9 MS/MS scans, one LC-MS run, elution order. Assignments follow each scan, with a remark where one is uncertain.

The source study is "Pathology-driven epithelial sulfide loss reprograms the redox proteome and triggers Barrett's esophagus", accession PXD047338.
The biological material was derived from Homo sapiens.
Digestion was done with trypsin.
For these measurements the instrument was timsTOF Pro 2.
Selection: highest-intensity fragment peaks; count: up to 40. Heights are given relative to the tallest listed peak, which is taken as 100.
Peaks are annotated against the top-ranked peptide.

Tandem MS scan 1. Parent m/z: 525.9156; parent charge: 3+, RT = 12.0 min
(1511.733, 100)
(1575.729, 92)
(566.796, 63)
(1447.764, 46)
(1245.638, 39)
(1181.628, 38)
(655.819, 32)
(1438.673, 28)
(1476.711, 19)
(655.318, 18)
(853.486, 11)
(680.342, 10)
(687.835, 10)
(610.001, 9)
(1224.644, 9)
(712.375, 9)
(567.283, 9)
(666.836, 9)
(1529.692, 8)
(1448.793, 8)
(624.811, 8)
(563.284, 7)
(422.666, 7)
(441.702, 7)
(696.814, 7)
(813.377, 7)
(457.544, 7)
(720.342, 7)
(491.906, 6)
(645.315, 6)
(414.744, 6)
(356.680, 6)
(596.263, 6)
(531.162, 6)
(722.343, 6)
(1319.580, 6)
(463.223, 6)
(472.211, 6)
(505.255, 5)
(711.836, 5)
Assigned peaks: b5 596.263, y10++ 655.318, y10-CH4SO 1245.638, y11 1438.673, precursor 1575.729
Candidate: HEISEM[Oxidation]NRM[Oxidation]IQR 0.90
Formula: C62H106N22O22S2; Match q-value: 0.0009

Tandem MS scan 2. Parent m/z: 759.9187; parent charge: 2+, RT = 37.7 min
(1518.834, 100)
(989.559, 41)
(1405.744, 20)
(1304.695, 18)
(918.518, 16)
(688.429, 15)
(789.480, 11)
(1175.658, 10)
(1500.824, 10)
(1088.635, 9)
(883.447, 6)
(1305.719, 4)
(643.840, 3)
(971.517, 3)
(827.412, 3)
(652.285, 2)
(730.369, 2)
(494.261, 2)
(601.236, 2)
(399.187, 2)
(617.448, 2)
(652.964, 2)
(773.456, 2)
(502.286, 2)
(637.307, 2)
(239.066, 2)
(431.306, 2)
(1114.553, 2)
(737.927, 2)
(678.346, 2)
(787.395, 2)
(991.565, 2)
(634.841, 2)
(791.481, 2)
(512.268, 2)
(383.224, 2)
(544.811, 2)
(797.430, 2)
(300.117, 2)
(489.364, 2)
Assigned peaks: b5-H2O 512.268, y10++ 544.811, y12-H2O++ 643.840, b13-NH3++ 678.346, y6 688.429, b7 730.369, y7 789.480, y8 918.518, y9 989.559, y10 1088.635, y11 1175.658, y12 1304.695, y13 1405.744, precursor 1518.834
Candidate: ITESVAETAQTIKK 0.99
Formula: C65H115N17O24; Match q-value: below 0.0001

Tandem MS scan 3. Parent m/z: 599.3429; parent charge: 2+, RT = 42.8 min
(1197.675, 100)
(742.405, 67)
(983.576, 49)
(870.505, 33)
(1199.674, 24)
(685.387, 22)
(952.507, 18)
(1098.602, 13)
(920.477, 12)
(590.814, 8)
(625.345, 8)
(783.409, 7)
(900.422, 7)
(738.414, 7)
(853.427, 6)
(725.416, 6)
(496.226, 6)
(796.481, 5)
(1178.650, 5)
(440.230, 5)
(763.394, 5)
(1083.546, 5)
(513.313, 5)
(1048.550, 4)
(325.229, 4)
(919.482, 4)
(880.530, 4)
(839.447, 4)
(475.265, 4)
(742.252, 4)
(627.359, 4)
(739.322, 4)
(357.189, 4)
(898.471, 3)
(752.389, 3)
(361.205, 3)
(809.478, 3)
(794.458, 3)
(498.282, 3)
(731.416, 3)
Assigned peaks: y3 361.205, b5 513.313, y6 685.387, b7 738.414, y7 742.405, y8 870.505, b9 952.507, y9 983.576, y10 1098.602, precursor 1197.675
Candidate: VDLKGPQVDVK 0.99
Formula: C53H92N14O17; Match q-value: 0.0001

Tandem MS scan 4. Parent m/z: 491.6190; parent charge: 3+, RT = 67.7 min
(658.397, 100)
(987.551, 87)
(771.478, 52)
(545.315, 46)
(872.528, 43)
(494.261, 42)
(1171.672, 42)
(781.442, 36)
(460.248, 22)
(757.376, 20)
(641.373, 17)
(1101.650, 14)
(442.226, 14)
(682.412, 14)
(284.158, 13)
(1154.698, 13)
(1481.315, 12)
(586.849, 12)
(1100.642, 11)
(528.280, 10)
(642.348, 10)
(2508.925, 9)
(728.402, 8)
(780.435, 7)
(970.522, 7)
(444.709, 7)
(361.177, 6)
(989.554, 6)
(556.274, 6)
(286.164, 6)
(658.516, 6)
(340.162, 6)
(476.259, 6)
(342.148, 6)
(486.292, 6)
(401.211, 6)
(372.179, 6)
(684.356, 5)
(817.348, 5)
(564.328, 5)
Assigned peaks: b3-H2O 284.158, b5 486.292, y4-NH3 528.280, y4 545.315, y5-NH3 641.373, y5 658.397, b7-H2O 684.356, y6 771.478, y7 872.528, y8-NH3 970.522, y8 987.551, y9 1100.642, y9 iso1 1101.650, y10 1171.672
Candidate: TSIAIDTIINQKR 0.99
Formula: C63H113N19O21; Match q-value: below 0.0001

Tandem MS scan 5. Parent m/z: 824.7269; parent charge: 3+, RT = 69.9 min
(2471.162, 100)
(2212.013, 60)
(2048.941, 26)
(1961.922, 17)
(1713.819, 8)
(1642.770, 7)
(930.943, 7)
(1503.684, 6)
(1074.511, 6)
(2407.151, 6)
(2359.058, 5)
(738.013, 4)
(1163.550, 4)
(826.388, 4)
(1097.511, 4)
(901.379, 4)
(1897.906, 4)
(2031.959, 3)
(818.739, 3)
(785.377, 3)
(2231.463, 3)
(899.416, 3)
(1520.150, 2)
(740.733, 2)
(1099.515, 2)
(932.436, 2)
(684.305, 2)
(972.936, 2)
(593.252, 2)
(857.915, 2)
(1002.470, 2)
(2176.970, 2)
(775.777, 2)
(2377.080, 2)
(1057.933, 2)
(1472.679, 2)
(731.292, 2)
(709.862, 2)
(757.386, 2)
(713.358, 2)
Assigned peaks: y19+++ 738.013, precursor-H2O+++ 818.739, y16++ 930.943, y17-NH3++ 972.936, y19-H2O++ 1097.511, b20++ 1163.550, y14 1642.770, y15 1713.819, y17 1961.922, y18-NH3 2031.959, y18 2048.941, y19 2212.013, y20 2359.058
Candidate: LFYSTFATDDRKEGM[Oxidation]TAFVEK 0.90
Formula: C111H166N26O36S; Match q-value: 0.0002

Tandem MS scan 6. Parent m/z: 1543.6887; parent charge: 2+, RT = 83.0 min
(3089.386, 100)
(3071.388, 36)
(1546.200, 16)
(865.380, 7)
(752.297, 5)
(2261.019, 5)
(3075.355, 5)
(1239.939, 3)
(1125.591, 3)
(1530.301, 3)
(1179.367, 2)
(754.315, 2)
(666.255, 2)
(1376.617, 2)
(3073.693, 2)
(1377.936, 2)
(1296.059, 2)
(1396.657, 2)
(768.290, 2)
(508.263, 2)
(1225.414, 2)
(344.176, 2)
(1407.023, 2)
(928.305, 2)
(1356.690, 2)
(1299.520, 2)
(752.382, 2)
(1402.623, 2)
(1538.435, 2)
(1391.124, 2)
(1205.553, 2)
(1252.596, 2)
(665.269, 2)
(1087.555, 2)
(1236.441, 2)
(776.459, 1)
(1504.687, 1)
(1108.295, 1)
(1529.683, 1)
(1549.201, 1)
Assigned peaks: y5 665.269, y6 752.297, y7 865.380, b25-NH3++ 1391.124
Candidate: TLYDAELSQM[Oxidation]QSHISDTSVVLSM[Oxidation]DNNR 0.60; or something else 0.40

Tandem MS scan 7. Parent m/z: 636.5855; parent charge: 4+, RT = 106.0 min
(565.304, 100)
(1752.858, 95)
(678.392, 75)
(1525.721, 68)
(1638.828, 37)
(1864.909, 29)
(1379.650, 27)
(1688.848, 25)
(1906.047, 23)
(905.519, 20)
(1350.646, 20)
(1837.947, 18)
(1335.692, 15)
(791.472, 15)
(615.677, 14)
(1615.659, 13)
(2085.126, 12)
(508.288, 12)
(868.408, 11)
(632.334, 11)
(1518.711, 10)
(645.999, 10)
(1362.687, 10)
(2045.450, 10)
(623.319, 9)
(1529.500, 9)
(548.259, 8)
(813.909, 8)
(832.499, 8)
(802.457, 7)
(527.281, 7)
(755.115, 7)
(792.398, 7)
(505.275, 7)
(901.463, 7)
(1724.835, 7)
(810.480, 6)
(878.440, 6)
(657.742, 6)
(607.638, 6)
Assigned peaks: y4 508.288, y5 565.304, precursor-NH3++++ 632.334, y6 678.392, y7 791.472, b15-NH3++ 868.408, y8 905.519, b13 1525.721, b14 1638.828, b15-CH4SO 1688.848, b15 1752.858, y17-H2O 1837.947
Candidate: M[Oxidation]RDLRNPHPSSAFLNLIGFVSR 0.90
Formula: C112H179N35O31S; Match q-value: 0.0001

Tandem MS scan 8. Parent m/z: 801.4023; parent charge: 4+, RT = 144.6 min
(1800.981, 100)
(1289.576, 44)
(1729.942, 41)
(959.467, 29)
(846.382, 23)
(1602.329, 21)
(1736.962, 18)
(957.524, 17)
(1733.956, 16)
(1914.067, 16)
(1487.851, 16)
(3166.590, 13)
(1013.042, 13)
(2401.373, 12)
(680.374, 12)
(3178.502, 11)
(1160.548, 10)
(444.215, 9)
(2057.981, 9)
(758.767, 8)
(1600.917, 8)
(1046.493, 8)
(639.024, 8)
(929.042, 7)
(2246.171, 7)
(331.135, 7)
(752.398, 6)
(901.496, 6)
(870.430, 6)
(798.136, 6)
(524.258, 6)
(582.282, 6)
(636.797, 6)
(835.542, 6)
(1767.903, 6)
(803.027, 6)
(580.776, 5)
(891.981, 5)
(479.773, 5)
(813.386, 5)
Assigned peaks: y8-H2O++ 479.773, y12++ 680.374, b8 846.382, y16-H2O++ 891.981, y17++ 957.524, b9 959.467, y18-NH3++ 1013.042, b10 1046.493, b12 1289.576, y14 1600.917, y15 1729.942, y16 1800.981, y17 1914.067
Candidate: KLEGDSTDLSDQIAELQAQIAELKM[Oxidation]QLAK 0.90
Formula: C136H232N36O50S; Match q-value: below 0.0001

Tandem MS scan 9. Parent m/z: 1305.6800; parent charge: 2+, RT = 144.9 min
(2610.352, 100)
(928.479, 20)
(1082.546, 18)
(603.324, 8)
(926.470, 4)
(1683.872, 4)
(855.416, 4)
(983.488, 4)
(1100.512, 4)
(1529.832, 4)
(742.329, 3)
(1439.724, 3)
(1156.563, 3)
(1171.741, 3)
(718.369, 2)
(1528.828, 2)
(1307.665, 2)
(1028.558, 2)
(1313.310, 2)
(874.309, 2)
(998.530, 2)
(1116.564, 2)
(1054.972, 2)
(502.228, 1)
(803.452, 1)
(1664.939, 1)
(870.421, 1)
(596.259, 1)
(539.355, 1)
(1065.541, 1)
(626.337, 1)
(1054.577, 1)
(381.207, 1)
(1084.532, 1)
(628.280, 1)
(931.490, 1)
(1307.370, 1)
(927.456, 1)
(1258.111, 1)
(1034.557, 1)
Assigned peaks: b7-H2O 596.259, y5 603.324, y6 718.369, b8 742.329, b9 855.416, b10 926.470, y8 928.479, b11 983.488, y20++ 1034.557, b12-NH3 1065.541, b12 1082.546, y14 1528.828, y14 iso1 1529.832, precursor 2610.352
Candidate: GGGEELAQLAGVPFLGSVPLDPALM[Oxidation]R 0.90
Formula: C116H188N30O36S; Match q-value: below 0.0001